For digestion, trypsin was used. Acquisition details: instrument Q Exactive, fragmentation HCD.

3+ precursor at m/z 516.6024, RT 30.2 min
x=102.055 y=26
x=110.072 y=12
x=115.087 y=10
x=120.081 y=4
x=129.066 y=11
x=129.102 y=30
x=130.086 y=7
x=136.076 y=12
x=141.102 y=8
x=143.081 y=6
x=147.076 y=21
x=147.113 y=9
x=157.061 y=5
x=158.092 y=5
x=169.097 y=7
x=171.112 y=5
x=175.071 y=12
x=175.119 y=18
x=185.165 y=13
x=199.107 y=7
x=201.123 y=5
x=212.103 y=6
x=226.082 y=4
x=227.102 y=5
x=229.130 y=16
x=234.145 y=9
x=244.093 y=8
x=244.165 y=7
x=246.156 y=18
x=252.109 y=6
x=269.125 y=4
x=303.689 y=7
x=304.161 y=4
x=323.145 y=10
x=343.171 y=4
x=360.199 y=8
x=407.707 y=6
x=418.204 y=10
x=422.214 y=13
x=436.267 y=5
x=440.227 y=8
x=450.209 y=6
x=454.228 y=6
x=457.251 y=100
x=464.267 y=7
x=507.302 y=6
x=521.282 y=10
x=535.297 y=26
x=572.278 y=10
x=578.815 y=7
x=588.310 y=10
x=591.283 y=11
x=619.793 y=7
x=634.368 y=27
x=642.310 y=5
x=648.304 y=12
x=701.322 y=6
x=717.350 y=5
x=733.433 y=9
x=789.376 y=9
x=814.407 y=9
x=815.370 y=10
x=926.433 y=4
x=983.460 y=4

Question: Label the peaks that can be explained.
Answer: {"175.12": "y1+", "246.16": "y2+", "360.20": "y3+", "457.25": "y4+", "229.13": "y4++", "572.28": "y5+", "701.32": "y6+", "815.37": "y7+", "464.27": "b4+", "535.30": "b5+", "634.37": "b6+", "733.43": "b7+", "158.09": "y1-NH3+", "343.17": "y3-NH3+", "440.23": "y4-NH3+", "185.17": "a2+", "436.27": "a4+", "507.30": "a5+", "171.11": "int AV", "212.10": "int PN", "226.08": "int NE-H2O", "244.09": "int NE", "252.11": "int NH", "323.15": "int NHA", "422.21": "int VNHA", "102.06": "E immonium", "110.07": "H immonium"}

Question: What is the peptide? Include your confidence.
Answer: IVNHAVVNEDPNAR
Certainty: 99%
Competing matches: none close